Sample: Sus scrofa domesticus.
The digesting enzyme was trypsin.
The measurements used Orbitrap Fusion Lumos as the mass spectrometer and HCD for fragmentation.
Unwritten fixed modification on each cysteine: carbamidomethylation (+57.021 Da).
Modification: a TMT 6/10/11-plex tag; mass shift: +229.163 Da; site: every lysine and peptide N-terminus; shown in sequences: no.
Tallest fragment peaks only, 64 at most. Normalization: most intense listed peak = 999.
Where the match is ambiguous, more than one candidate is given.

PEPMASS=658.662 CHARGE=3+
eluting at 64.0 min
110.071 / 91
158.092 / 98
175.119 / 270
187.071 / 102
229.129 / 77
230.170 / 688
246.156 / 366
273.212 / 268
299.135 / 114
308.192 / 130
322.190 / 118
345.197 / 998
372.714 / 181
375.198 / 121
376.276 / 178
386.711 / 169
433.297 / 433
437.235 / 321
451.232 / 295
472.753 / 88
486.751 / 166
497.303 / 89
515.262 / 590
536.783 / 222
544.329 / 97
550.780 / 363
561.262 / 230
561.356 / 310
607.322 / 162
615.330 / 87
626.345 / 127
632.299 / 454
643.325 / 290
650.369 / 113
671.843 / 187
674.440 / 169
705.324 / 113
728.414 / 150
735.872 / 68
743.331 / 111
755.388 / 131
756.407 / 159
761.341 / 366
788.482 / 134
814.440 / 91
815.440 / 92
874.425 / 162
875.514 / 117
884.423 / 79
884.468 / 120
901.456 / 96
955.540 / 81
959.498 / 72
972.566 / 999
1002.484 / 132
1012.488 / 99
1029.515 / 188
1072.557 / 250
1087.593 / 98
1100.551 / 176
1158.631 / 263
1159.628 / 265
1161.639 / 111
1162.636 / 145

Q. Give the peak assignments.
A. 175.119: y(1), 246.156: y(2), 375.198: y(3), 561.262: y(5), 632.299: y(6), 761.341: y(7), 874.425: y(8), 1002.484: y(10), 322.190: b(3)^2+, 386.711: b(4)^2+, 901.456: b(5), 451.232: b(5)^2+, 486.751: b(6)^2+, 1029.515: b(7), 515.262: b(7)^2+, 1100.551: b(8), 550.780: b(8)^2+, 607.322: b(9)^2+, 671.843: b(10)^2+, 735.872: b(12)^2+, 158.092: y(1)-NH3, 229.129: y(2)-NH3, 743.331: y(7)-H2O, 497.303: b(2)-NH3, 626.345: b(3)-NH3, 755.388: b(4)-NH3, 884.423: b(5)-NH3, 1012.488: b(7)-NH3, 1072.557: a(8), 187.071: int GE, 230.170: whole tag

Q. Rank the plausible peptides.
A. RQEEEAGALEAGEEAR
Reliability: very strong
Likely also present: DPSNLQGK [z=2] - 376.276: y(1), 433.297: y(2), 561.356: y(3), 643.325: b(4), 674.440: y(4), 756.407: b(5), 788.482: y(5), 875.514: y(6), 884.468: b(6), 972.566: y(7)